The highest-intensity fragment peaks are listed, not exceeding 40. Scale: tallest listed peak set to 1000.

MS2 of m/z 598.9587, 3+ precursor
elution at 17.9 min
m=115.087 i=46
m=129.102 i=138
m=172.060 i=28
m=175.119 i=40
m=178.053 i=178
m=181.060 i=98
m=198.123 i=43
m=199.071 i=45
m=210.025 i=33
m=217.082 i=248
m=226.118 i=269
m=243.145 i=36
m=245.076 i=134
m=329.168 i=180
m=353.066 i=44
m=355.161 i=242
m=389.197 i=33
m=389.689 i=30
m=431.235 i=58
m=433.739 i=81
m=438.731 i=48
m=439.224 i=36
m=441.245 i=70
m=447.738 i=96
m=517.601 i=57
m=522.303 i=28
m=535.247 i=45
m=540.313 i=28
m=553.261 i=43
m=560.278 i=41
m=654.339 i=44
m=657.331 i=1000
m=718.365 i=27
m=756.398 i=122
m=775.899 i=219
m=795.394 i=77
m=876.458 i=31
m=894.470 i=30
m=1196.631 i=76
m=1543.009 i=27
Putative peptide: DEPQEPTNKVPEQQR
Match confidence: confident
Calculated mass: 1793.8544 Da; Mass error: -0.1 ppm; Bond coverage: 7 of 14; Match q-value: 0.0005; Order not fixed by the main ion series: D1-E2, P3-E5, P6-K9
Identified fragments:
  657.331 y5
  226.118 internal-PQ
  217.082 a2
  355.161 internal-EPQ
  775.899 y13^2
  329.168 y5^2
  245.076 b2
  756.398 y6
  1196.631 y10
  441.245 internal-PTNK
  431.235 y3
  517.601 y13^3
  654.339 y11-H2O^2
  198.123 internal-PQ-CO
  553.261 internal-PQEPT
  560.278 y4
  175.119 y1
  243.145 internal-NK
  540.313 internal-PTNKV
  718.365 y12-H2O^2

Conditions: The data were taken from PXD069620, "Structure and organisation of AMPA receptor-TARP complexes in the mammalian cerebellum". Sample origin: Sus scrofa domesticus. Sample conditions: material: cerebellar synaptosome AMPA receptor complexes; treatment: GluA4 nanobody (Nb74) pull-down. enzyme=trypsin. Recorded with HCD fragmentation (instrument: Q Exactive Plus).